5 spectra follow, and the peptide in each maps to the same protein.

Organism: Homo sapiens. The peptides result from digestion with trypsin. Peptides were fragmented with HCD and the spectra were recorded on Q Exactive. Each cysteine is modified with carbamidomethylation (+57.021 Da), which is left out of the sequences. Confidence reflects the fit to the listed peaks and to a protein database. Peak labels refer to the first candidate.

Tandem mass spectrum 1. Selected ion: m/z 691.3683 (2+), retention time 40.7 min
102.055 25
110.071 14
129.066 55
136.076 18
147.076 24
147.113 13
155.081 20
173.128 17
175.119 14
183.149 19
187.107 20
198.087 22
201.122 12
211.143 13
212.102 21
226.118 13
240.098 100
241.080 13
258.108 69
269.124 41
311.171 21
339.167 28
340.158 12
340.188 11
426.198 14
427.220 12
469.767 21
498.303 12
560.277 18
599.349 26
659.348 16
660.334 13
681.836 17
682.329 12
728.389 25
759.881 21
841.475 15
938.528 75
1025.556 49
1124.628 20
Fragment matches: 498.303 is y4, 599.349 is y5 +T, 728.389 is y6 +E, 841.475 is y7 +L, 938.528 is y8 +P, 469.767 is y8++, 1025.556 is y9 +S, 1124.628 is y10 +V, 258.108 is b2 +EQ, 240.098 is b2-H2O, 241.080 is b2-NH3, 339.167 is b3-H2O, 426.198 is b4-H2O, 102.055 is a1, 183.149 is internal PL-CO, 187.107 is internal VS, 211.143 is internal PL, 340.188 is internal PLE, 427.220 is internal SPLE
Potential peptides:
1) EQVSPLETTLEK(+8.01), probability 99%

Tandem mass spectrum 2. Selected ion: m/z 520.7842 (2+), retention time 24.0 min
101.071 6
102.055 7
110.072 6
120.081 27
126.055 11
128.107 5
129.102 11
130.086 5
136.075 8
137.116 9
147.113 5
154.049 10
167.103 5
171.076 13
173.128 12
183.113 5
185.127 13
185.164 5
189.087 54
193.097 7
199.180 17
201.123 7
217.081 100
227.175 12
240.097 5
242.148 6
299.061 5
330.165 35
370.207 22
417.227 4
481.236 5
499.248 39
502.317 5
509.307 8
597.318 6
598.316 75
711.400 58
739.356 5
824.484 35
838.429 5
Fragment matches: 185.127 is y1 +R(+10.01), 242.148 is y2 +G, 370.207 is y3 +Q, 499.248 is y4 +E, 598.316 is y5 +V, 711.400 is y6 +L, 824.484 is y7 +L, 217.081 is b2 +SE, 330.165 is b3 +L, 481.236 is y4-H2O, 838.429 is b8-H2O, 189.087 is a2, 199.180 is internal LL-CO, 227.175 is internal LL, 101.071 is imm. Q, 102.055 is imm. E
Potential peptides:
1) SELLVEQGR(+10.01), probability 99%

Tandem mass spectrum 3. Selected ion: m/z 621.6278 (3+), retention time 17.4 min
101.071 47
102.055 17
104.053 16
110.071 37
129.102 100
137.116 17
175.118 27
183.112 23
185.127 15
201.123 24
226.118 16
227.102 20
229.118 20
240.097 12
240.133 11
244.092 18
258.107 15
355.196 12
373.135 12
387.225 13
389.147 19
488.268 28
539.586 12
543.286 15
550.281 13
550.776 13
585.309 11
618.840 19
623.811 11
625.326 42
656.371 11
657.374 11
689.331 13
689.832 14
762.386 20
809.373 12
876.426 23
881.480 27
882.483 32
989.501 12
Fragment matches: 185.127 is y1 +R(+10.01), 387.225 is y3 +TT, 488.268 is y4 +T, 625.326 is y5 +H, 762.386 is y6 +H, 876.426 is y7 +N, 989.501 is y8 +L, 623.811 is y10++ +EQ, 689.331 is y11++ +M, 229.118 is b2 +LD, 550.281 is y9-H2O++, 550.776 is y9-NH3++, 809.373 is y13-NH3++, 201.123 is a2, 373.135 is internal DQE, 389.147 is internal QEM, 101.071 is imm. Q, 102.055 is imm. E, 104.053 is imm. M, 110.071 is imm. H, 689.832 is y11++ isotope
Potential peptides:
1) LDQEMEQLNHHTTTR(+10.01), probability 99%

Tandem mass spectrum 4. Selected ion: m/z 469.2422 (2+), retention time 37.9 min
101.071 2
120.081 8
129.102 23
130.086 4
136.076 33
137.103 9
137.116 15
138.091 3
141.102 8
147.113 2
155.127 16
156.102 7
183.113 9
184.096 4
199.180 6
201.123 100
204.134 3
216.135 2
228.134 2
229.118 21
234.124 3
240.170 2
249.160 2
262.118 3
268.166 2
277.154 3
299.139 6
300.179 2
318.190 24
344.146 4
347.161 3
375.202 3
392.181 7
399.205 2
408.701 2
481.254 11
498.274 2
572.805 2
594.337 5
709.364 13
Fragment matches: 155.127 is y1 +K(+8.01), 318.190 is y2 +Y, 481.254 is y3 +Y, 594.337 is y4 +I, 709.364 is y5 +D, 229.118 is b2 +DL, 344.146 is b3 +D, 137.116 is y1-H2O, 300.179 is y2-H2O, 201.123 is a2, 249.160 is internal IY-CO, 277.154 is internal IY, 392.181 is internal DIY, 136.076 is imm. Y
Potential peptides:
1) DLDIYYK(+8.01), probability 99%

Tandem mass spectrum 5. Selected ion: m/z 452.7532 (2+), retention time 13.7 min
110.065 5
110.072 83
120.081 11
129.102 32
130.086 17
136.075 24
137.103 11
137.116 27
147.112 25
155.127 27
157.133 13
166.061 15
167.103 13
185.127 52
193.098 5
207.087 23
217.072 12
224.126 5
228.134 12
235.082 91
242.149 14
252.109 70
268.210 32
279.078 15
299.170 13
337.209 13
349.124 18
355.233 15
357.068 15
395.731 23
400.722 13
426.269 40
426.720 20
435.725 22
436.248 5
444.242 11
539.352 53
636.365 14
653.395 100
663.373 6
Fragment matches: 185.127 is y1 +R(+10.01), 242.149 is y2 +G, 355.233 is y3 +L, 426.269 is y4 +A, 539.352 is y5 +L, 653.395 is y6 +N, 395.731 is y7++ +H, 252.109 is b2 +NH, 636.365 is y6-NH3, 235.082 is b2-NH3, 349.124 is b3-NH3, 444.242 is prec-NH3++, 228.134 is internal NL, 299.170 is internal NLA, 110.072 is imm. H
Potential peptides:
1) NHNLALGR(+10.01), probability 99%

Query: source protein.
DNA repair protein RAD50 (RAD50, Q92878).

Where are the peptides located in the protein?
SELLVEQGR (344-352), LDQEMEQLNHHTTTR (521-535), EQVSPLETTLEK (910-921), NHNLALGR (1070-1077), DLDIYYK (1120-1126).

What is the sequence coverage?
Together they cover 51 out of 1312 residues (4%).